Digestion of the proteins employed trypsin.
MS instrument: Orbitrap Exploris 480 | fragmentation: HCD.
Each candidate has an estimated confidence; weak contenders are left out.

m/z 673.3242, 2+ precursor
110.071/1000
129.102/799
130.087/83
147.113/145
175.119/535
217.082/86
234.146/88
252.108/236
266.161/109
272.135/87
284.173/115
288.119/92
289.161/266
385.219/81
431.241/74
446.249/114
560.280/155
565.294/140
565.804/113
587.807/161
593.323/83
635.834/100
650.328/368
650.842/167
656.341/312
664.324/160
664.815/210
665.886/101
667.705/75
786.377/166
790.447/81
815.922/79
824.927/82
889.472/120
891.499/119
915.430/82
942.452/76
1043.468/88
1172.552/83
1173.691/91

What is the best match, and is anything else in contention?
1. SEAVRQDEQQR [0.99]

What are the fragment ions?
175.119	y1
431.241	y3
560.280	y4
565.294	y9++
217.082	b2
288.119	b3
786.377	b7
915.430	b8
1043.468	b9
942.452	y7-NH3
664.324	p-H2O++
664.815	p-NH3++

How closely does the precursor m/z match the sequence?
The theoretical m/z is 673.3264, which gives an error of -3.2 ppm.

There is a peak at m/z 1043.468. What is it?
The m/z 1043.468 peak is b9, meaning the first 9 residues (SEAVRQDEQ), charge 1+.

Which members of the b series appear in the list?
b2, b3, b7, b8 and b9.

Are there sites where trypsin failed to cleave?
1: after R5.